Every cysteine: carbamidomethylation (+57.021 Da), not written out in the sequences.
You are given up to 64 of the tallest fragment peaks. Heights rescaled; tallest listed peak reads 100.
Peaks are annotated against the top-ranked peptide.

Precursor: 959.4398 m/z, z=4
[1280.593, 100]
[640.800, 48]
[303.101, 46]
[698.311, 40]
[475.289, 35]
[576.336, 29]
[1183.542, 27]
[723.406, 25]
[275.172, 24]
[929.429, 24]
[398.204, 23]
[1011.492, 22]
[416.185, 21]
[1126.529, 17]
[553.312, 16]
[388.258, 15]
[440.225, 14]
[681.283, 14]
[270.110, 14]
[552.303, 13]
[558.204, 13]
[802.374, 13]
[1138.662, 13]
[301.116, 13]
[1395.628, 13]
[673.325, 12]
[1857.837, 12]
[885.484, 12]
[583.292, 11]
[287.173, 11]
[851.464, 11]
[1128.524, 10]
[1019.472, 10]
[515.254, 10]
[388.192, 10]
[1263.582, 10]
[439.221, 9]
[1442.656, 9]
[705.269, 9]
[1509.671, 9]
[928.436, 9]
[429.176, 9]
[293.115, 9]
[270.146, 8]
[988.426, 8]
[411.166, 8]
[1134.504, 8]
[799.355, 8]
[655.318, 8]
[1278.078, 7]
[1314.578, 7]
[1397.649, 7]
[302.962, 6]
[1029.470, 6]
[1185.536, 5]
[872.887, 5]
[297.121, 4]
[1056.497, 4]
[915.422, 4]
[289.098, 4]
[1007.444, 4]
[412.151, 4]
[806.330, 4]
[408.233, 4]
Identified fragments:
m/z 1280.593: y11
m/z 640.800: y11^2
m/z 303.101: b2
m/z 698.311: y12^2
m/z 475.289: y4
m/z 576.336: y5
m/z 1183.542: y10
m/z 723.406: y6
m/z 275.172: y2
m/z 929.429: b16^2
m/z 398.204: PTAQ internal
m/z 1011.492: y8
m/z 416.185: b3
m/z 1126.529: y9
m/z 388.258: y3
m/z 270.110: DPG internal
m/z 558.204: PGDCQ internal
m/z 802.374: b6
m/z 301.116: AND internal
m/z 1395.628: y12
m/z 673.325: b5
m/z 1857.837: b16
m/z 851.464: y7
m/z 1019.472: b18-18^2
m/z 388.192: a3
m/z 1263.582: y11-17
m/z 705.269: PGDCQF internal
m/z 1509.671: y13
m/z 429.176: QAND internal
m/z 270.146: PTA internal
m/z 799.355: b14^2
m/z 655.318: b5-18
m/z 1278.078: b23^2
m/z 872.887: b15^2
m/z 289.098: CQ internal
Possible peptides:
1. (+42.01)-MEIKEEGASEEGQHFLPTAQANDPGDCQFTSIQK (confidence 99%)
Chemical formula: C162H248N44O60S2; Precursor error: +4.0 ppm; Share of listed intensity explained: 74%; Bond coverage: 19 of 33; Species: Homo sapiens; Precursor neutral mass: 3833.730 Da; Order taken from the database: M1-E2, K4-E5, G7-H14, P17-A21, Q33-K34

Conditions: The sample was sourced from Homo sapiens. Cleavage enzyme: trypsin. The peptide ions were fragmented by HCD.